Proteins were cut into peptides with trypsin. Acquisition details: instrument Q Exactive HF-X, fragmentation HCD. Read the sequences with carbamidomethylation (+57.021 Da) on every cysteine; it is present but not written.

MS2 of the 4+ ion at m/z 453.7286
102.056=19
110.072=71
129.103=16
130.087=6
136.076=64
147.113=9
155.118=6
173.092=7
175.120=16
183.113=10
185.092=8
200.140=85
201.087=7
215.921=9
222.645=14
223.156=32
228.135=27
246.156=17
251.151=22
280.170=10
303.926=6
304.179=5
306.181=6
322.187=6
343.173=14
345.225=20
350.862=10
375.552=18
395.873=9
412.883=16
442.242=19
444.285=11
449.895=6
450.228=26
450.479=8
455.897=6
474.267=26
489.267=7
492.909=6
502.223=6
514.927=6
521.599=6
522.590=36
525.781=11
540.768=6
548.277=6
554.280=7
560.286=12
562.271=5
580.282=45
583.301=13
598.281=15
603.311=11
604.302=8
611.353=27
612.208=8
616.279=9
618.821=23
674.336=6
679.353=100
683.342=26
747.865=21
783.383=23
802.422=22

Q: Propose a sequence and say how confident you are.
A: {"RGEVYTCHVEHPSLK": "confident, 99%"}

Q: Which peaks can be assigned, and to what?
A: {"immonium E": 102.06, "immonium H": 110.07, "y1-H2O": 129.10, "y1-NH3": 130.09, "immonium Y": 136.08, "y1": 147.11, "y4²⁺": 222.65, "b3": 343.17, "b4": 442.24, "y4": 444.29, "b8²⁺": 502.22, "y10²⁺": 604.30, "b10²⁺": 616.28}

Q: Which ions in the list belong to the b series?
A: b3, b4, b8 and b10.